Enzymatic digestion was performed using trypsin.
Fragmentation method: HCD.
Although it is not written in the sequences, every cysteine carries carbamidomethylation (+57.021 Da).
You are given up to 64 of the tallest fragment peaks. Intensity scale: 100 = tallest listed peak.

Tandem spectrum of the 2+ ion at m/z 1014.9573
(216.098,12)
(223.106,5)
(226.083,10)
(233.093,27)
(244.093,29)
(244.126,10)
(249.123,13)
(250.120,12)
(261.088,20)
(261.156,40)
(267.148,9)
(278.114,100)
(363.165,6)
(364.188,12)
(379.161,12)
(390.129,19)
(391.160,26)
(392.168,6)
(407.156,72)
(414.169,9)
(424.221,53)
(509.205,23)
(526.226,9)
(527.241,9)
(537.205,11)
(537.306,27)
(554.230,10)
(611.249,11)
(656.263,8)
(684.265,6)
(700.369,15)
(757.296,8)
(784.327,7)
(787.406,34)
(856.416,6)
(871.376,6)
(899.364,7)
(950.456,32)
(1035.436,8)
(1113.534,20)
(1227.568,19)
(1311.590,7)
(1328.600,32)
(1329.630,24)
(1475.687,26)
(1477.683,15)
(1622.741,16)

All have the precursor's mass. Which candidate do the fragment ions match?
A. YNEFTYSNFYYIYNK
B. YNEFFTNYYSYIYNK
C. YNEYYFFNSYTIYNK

Answer: B
Totals of matched b and y ions: 9 for A, 14 for B and 6 for C.

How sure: 0.99
Fragment ions:
278.114	b2
407.156	b3
424.221	y3
261.156	y2
787.406	y6
950.456	y7
1328.600	y10
244.093	internal-NE
537.306	y4
1475.687	y11
391.160	internal-NEF
261.088	b2-NH3
1113.534	y8
390.129	b3-NH3
1227.568	y9
1622.741	y12
700.369	y5
249.123	internal-FT
379.161	a3
216.098	internal-TN
250.120	a2
364.188	internal-SYI
537.205	b4-NH3
244.126	y2-NH3
226.083	internal-NE-H2O
554.230	b4
414.169	internal-YYS
1311.590	y10-NH3
899.364	b7-NH3
784.327	b6-H2O
684.265	b5-NH3
363.165	internal-FTN